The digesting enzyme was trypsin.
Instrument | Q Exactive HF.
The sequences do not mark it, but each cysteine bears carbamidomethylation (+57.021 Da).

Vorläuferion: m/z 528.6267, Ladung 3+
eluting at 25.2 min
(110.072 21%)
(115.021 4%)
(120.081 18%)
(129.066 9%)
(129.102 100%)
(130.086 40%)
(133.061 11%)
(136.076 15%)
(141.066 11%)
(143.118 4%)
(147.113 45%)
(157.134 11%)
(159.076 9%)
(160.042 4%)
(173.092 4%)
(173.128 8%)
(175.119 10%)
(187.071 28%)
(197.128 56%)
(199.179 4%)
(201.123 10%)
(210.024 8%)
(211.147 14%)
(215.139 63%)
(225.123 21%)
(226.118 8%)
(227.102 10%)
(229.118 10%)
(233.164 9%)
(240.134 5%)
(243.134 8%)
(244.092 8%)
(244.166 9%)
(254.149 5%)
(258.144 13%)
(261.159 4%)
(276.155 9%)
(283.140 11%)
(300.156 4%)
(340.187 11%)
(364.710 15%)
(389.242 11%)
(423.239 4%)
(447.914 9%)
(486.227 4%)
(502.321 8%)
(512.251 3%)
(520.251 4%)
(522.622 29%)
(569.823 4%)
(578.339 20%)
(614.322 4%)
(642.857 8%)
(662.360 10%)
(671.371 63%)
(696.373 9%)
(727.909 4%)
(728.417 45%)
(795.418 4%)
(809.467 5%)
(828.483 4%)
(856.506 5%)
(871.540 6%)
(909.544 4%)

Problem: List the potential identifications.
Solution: ELGEGNKKPEILEK
Confidence: 99%

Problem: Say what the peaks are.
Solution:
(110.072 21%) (n/a)
(115.021 4%) (n/a)
(120.081 18%) (n/a)
(129.066 9%) (n/a)
(129.102 100%) (y1-H2O+)
(130.086 40%) (y1-NH3+)
(133.061 11%) (n/a)
(136.076 15%) (n/a)
(141.066 11%) (n/a)
(143.118 4%) (n/a)
(147.113 45%) (y1+)
(157.134 11%) (n/a)
(159.076 9%) (int. GE-CO)
(160.042 4%) (n/a)
(173.092 4%) (n/a)
(173.128 8%) (n/a)
(175.119 10%) (n/a)
(187.071 28%) (int. GE)
(197.128 56%) (n/a)
(199.179 4%) (n/a)
(201.123 10%) (n/a)
(210.024 8%) (n/a)
(211.147 14%) (n/a)
(215.139 63%) (a2+)
(225.123 21%) (b2-H2O+)
(226.118 8%) (n/a)
(227.102 10%) (int. PE)
(229.118 10%) (n/a)
(233.164 9%) (n/a)
(240.134 5%) (n/a)
(243.134 8%) (b2+)
(244.092 8%) (int. GEG)
(244.166 9%) (n/a)
(254.149 5%) (n/a)
(258.144 13%) (y2-H2O+)
(261.159 4%) (n/a)
(276.155 9%) (y2+)
(283.140 11%) (n/a)
(300.156 4%) (b3+)
(340.187 11%) (int. PEI)
(364.710 15%) (y6++)
(389.242 11%) (y3+)
(423.239 4%) (n/a)
(447.914 9%) (y12+++)
(486.227 4%) (b5+)
(502.321 8%) (y4+)
(512.251 3%) (n/a)
(520.251 4%) (n/a)
(522.622 29%) (precursor-H2O+++)
(569.823 4%) (y10-NH3++)
(578.339 20%) (y10++)
(614.322 4%) (n/a)
(642.857 8%) (y11++)
(662.360 10%) (y12-H2O++)
(671.371 63%) (y12++)
(696.373 9%) (n/a)
(727.909 4%) (y13++)
(728.417 45%) (y6+)
(795.418 4%) (n/a)
(809.467 5%) (n/a)
(828.483 4%) (n/a)
(856.506 5%) (y7+)
(871.540 6%) (n/a)
(909.544 4%) (n/a)